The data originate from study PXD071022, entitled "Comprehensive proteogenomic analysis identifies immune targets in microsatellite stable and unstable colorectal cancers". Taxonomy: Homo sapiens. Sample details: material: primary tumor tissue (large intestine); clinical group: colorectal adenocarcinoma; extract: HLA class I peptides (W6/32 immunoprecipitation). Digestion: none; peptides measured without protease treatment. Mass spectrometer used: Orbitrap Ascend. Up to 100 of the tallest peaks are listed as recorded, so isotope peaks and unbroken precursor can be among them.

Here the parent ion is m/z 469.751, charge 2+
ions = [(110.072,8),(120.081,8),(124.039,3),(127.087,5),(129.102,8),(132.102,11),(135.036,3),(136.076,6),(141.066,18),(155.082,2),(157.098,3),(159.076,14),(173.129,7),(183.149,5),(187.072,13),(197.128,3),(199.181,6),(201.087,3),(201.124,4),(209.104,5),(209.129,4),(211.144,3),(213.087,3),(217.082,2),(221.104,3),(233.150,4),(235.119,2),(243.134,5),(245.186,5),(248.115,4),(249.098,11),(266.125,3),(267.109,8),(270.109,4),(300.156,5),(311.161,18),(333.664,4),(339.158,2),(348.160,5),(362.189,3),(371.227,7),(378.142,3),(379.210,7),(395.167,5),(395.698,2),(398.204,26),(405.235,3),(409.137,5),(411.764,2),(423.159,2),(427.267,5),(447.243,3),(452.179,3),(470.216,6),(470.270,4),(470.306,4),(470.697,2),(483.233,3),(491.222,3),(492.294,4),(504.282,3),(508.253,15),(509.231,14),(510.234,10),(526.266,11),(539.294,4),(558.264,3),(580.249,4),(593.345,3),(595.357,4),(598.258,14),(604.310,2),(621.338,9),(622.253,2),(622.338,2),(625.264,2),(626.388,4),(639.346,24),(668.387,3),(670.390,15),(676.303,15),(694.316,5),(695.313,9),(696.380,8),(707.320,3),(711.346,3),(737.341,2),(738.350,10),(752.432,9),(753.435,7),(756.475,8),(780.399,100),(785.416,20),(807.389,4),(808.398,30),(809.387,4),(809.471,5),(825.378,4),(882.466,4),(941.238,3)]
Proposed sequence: GEIIQHEL (secure)
Explained intensity: 24%
Cleavages seen: 5 of 7
Peak assignments: 110.072 imm. H, 132.102 y1+, 159.076 a2+, 187.072 b2+, 243.134 y2-H2O+, 300.156 b3+, 379.210 internal IQH, 395.167 internal QHE, 398.204 y3+, 492.294 internal IIQH, 508.253 y4-H2O+, 526.266 y4+, 621.338 y5-H2O+, 622.338 y5-H2O+ isotope, 639.346 y5+, 752.432 y6+, 753.435 y6+ isotope